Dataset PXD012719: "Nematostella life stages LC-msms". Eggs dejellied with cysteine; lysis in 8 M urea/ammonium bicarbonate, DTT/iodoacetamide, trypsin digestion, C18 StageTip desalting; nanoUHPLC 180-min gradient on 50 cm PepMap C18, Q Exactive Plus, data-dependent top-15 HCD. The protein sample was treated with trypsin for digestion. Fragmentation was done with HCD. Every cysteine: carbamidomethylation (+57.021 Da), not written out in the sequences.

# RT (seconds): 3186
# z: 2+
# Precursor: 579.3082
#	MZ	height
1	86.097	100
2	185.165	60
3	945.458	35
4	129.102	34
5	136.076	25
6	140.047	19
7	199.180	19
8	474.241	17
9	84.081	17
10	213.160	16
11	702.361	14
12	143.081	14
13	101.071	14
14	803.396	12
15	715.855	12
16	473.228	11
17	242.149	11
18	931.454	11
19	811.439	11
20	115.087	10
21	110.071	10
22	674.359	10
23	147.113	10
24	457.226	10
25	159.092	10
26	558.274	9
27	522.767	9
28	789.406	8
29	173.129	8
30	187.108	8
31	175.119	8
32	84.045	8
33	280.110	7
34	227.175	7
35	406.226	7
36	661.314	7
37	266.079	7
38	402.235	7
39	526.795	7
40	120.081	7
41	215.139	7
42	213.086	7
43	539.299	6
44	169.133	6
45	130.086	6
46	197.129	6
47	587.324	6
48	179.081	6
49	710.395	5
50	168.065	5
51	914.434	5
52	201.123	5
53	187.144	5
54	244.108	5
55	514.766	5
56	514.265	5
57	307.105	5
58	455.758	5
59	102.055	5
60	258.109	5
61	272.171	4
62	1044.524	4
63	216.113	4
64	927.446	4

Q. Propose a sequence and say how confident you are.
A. IVGWYHTGPK
Certainty: secure
Alternative assignments: none

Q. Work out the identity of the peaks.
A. immonium L/I (86.10), a2 (185.17), y8 (945.46), y1-18 (129.10), immonium Y (136.08), immonium K-17 (84.08), b2 (213.16), y6 (702.36), y8^2 (473.23), immonium H (110.07), y1 (147.11), immonium W (159.09), y9^2 (522.77), y4 (402.24), y5 (539.30), y1-17 (130.09), int. GW (244.11), y9 (1044.52), int. GW-28 (216.11), y8-18 (927.45)

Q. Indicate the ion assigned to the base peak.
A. What appears at m/z 86.097 is immonium L/I, namely the immonium ion of leucine or isoleucine.

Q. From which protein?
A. 26S proteasome non-ATPase regulatory subunit 7 (NEMVEDRAFT_v1g161920, A7RRK5), residues 93 to 102.

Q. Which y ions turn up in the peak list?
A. y1, y4, y5, y6, y8 and y9.